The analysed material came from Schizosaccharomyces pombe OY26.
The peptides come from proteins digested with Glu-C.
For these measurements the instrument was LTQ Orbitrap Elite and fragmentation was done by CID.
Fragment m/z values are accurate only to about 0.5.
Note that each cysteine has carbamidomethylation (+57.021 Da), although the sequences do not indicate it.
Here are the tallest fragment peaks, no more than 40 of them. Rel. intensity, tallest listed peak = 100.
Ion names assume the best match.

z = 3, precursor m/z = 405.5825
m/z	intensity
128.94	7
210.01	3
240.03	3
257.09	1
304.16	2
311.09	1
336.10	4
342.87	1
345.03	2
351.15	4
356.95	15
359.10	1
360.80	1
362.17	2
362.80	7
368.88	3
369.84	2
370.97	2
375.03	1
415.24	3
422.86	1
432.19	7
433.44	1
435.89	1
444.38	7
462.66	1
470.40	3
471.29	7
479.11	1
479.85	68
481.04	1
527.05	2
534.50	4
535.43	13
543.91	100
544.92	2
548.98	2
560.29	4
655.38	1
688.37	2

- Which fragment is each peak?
  240.03 (b2-NH3) | 304.16 (y2) | 356.95 (b9+++ or y9-H2O+++) | 415.24 (y3-NH3) | 432.19 (y3) | 444.38 (y7++) | 479.85 (y8++) | 534.50 (b9++) | 543.91 (y9++) | 560.29 (y4)

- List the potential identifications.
  #1 KKAAQQKKRE: 99%

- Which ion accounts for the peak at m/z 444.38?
  It is y7++ at m/z 444.38: the last 7 residues (AQQKKRE), charge 2+.

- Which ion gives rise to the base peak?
  You are looking at y9++ at m/z 543.91, which corresponds to the last 9 residues (KAAQQKKRE), charge 2+.

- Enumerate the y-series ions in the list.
  y2, y3, y4, y7, y8 and y9.

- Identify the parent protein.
  Large ribosomal subunit protein uL30C (rpl701, O60143), residues 41 to 50.